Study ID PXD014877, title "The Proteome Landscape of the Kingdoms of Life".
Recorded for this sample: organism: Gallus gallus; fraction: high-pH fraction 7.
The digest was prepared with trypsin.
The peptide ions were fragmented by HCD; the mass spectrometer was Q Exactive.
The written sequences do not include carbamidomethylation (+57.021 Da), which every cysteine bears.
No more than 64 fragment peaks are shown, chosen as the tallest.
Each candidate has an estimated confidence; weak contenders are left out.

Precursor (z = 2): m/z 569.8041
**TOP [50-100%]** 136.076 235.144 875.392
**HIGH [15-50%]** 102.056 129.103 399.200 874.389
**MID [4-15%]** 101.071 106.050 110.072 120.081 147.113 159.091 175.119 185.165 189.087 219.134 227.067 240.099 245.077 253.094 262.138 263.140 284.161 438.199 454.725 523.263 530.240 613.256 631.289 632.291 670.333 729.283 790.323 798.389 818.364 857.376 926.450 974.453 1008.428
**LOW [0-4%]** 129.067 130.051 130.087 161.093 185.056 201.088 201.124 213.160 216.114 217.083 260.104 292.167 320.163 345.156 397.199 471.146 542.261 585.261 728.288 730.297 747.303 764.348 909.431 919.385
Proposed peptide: IVQQFGYQR
How sure: more likely than not, 70%
Close rivals: none
Measured neutral mass: 1137.594 Da
Ions assigned: 101.071 -> immonium Q; 120.081 -> immonium F; 136.076 -> immonium Y; 175.119 -> y1; 185.165 -> a2; 213.160 -> b2; 262.138 -> y4^2; 523.263 -> y4; 670.333 -> y5; 798.389 -> y6; 909.431 -> y7-17; 926.450 -> y7